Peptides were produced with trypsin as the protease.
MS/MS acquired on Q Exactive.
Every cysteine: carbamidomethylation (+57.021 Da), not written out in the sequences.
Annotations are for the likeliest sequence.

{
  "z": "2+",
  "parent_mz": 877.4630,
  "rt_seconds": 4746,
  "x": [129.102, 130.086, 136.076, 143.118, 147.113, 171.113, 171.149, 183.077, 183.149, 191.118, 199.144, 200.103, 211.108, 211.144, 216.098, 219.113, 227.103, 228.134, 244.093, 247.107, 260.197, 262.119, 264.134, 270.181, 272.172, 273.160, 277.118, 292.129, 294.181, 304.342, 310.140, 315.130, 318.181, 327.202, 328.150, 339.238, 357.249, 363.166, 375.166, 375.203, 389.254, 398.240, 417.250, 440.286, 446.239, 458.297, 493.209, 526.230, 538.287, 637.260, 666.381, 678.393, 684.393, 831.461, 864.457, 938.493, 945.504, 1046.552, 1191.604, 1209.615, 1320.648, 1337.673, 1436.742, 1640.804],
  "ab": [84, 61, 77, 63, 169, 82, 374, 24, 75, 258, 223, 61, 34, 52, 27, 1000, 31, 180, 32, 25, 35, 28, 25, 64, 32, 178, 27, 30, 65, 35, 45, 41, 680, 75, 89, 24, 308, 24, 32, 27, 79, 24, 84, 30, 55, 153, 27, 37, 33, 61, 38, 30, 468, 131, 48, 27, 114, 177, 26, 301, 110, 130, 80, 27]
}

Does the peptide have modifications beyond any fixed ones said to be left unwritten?
No, none to report.

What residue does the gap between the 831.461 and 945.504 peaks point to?
Gap of 114.043 observed, consistent with residue mass 114.043 for asparagine (N).

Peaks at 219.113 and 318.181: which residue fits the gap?
The observed gap, 99.068, agrees with the residue mass of valine (V), 99.068.

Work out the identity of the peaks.
219.11 (b2) | 318.18 (b3) | 684.39 (y6) | 171.15 (internal-VV-CO) | 357.25 (y3) | 1209.62 (y10) | 191.12 (a2) | 199.14 (internal-VV) | 228.13 (internal-VQ) | 1046.55 (y9) | 147.11 (y1) | 458.30 (y4) | 831.46 (y7) | 1337.67 (y11) | 945.50 (y8) | 1320.65 (y11-NH3) | 328.15 (internal-PET) | 417.25 (b4) | 129.10 (y1-H2O) | 171.11 (internal-AV) | 1436.74 (y12) | 389.25 (a4) | 136.08 (Y immonium) | 183.15 (internal-PI-CO) | 327.20 (internal-VVQ) | 270.18 (internal-AVV) | 143.12 (internal-AV-CO) | 130.09 (y1-NH3) | 211.14 (internal-PI) | 310.14 (internal-PET-H2O) | 666.38 (y6-H2O) | 526.23 (internal-YTNF) | 260.20 (y2) | 538.29 (internal-PETPI) | 227.10 (internal-PE) | 440.29 (y4-H2O) | 292.13 (internal-QY) | 262.12 (internal-NF) | 216.10 (internal-TN) | 1191.60 (y10-H2O) | 264.13 (internal-QY-CO) | 363.17 (internal-TNF) | 339.24 (y3-H2O) | 398.24 (internal-AVVQ)

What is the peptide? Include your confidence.
- FAVVQYTNFPETPIK (0.99)

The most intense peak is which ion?
The annotation at m/z 219.113 is b2, which stands for the first 2 residues (FA), charge 1+.

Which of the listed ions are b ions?
b2, b3 and b4.

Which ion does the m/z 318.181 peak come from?
The m/z 318.181 peak is b3, meaning the first 3 residues (FAV), charge 1+.